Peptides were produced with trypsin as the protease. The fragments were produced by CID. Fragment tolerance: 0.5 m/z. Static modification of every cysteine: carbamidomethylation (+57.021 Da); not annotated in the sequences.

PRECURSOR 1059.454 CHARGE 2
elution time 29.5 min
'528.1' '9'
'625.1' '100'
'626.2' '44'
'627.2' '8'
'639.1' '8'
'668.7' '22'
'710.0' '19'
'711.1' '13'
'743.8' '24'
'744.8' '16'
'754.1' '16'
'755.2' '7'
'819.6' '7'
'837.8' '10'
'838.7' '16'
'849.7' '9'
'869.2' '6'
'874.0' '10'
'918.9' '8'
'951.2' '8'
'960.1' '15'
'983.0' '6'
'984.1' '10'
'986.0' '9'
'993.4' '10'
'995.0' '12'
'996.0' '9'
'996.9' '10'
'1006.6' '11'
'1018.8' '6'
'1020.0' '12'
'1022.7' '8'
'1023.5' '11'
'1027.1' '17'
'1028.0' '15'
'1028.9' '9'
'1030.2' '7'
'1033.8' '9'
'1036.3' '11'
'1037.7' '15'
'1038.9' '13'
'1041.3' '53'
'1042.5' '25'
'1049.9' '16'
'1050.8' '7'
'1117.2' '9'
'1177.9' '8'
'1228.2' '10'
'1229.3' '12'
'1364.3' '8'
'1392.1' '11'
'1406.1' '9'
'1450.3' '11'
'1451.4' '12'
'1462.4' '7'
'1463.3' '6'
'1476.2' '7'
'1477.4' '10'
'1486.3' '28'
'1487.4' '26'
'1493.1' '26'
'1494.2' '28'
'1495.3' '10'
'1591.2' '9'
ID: QAQAQEAYDEDDEPPGAQR
How sure: near certain, 99%
Intensity explained: 21% | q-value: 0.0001 | Neutral mass: 2116.893 Da
Labelled peaks: y5 (528.1), y6 (625.1), y8 (869.2), y13 (1462.4), y17++ (960.1), b12 (1364.3), y6 13C (626.2), y13 13C (1463.3)